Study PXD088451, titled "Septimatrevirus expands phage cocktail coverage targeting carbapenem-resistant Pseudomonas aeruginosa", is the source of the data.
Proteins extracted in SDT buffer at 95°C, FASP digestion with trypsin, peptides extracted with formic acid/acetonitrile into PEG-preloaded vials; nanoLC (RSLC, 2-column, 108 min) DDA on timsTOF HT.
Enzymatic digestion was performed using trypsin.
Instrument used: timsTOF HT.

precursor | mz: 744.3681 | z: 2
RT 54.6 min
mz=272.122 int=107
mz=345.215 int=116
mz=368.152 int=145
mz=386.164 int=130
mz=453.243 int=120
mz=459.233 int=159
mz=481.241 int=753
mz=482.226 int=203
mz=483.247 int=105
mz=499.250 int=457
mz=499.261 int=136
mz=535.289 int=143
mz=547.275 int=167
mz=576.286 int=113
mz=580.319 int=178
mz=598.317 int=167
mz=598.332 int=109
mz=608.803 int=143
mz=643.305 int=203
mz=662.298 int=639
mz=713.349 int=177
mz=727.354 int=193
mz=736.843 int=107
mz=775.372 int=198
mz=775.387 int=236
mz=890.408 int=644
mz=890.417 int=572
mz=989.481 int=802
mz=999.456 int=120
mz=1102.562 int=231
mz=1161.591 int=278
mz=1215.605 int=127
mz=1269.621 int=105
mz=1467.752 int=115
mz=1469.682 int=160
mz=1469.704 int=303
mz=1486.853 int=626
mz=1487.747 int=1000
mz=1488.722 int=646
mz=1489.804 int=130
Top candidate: EAANLVDLDSDPTK
Estimated probability: 99%
Modified residues: none; Elemental formula: C62H102N16O26; Monoisotopic mass: 1486.7151 Da; Mass error: +4.4 ppm; Share of listed intensity explained: 49%; Backbone bonds with an ion: 8 of 13; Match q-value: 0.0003; Observed mass: 1486.722 Da; Residues whose order the peaks leave open: E1-A3, S10-D11, P12-K14
Ion assignments: b3 (272.122); y3 (345.215); b4-H2O (368.152); b4 (386.164); b5-H2O (481.241); b5-NH3 (482.226); b5 (499.250); y5 (547.275); b6-H2O (580.319); b6 (598.317); y11^2+ (608.803); y6 (662.298); b7 (713.349); y7 (775.387); y8 (890.408); y9 (989.481); y10 (1102.562); y12-H2O (1269.621)